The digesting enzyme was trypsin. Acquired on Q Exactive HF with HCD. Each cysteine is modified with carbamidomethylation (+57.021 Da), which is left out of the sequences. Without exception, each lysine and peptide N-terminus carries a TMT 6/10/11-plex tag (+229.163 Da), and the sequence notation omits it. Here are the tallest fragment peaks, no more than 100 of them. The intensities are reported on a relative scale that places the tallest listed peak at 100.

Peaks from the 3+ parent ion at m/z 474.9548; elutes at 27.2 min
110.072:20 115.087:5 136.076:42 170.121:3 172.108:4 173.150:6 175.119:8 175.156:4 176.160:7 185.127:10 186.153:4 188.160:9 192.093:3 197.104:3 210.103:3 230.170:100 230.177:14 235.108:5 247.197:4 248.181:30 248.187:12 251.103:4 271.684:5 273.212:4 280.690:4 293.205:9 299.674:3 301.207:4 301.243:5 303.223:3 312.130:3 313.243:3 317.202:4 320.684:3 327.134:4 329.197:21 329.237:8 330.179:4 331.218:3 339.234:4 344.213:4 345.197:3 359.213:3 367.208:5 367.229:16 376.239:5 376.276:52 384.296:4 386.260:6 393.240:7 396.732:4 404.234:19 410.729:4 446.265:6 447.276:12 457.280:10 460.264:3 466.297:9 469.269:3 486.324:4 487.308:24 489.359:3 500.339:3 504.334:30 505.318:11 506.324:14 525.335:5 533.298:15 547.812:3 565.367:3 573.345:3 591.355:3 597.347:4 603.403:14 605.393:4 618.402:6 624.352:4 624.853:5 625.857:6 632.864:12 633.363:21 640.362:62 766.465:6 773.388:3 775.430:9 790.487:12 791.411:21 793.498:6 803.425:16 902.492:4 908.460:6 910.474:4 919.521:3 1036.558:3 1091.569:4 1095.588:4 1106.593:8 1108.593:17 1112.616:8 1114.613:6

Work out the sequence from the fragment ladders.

From precursor m/z 474.9548 and charge 3+, the neutral mass comes to 1421.843 Da.

y-ion ladder, read starting at the C-terminus, from H2O plus a proton (19.018):
y1 376.276: +357.258 = K(+229.16)
y2 504.334: +128.058 = Q
y3 603.403: +99.069 = V
y4 766.465: +163.062 = Y
How far from the last y ion to MH+? 656.38 = residues left unassigned

For the b series, read from the N-terminus and start from a proton (1.007):
b1 329.237: +328.230 = V with the terminal +229.16
b2 386.260: +57.023 = G
b ion 919.521: +533.261 = residues left unassigned
From the last b ion to the whole peptide (MH+ - H2O): 485.32 = a gap that could be K(+229.16) + Q

Given the precursor mass, the b ion at 386.260 and the y ion at 766.465 break bonds that are 271.13 apart: a gap that could be D + R

What the steps support is VG<gap 271.13>YVQK; they leave the rest open.

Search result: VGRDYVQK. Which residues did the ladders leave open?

271.13 = RD (calculated 271.128)
Calculated mass 1421.840 Da; observed 1421.843 Da.

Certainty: near certain, 99%
Ion assignments:
y1	376.276
y2	504.334
y3	603.403
y4	766.465
y7^2	547.812
b1	329.237
b2	386.260
b3^2	271.684
b4^2	329.197
b5^2	410.729
b6	919.521
b6^2	460.264
y2-18	486.324
y2-17	487.308
b3-17	525.335
b4-17	640.362
b4-17^2	320.684
b5-17	803.425
b6-17	902.492
a1	301.243
Y immonium	136.076
cleaved tag	230.170